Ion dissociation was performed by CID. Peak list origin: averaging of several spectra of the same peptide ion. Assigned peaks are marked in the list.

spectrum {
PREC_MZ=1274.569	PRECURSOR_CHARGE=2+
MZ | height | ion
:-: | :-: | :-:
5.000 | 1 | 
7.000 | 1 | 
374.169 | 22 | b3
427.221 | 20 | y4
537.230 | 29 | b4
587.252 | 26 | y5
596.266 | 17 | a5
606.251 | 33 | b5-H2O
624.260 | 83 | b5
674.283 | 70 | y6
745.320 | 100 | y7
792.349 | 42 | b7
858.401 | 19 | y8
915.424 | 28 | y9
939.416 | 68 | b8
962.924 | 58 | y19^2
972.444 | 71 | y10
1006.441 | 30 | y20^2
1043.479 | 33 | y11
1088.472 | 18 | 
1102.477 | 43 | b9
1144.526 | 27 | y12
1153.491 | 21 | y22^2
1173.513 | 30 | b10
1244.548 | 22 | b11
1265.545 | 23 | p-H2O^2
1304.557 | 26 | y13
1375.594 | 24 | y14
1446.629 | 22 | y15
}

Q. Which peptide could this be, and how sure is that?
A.
1. IEMYSPAFYAAC(+57.02)TAGGIASC(+57.02)GLTH (very high)

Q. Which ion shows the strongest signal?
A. Peak m/z 745.320 -> y7: the last 7 residues (ASCGLTH), charge 1+.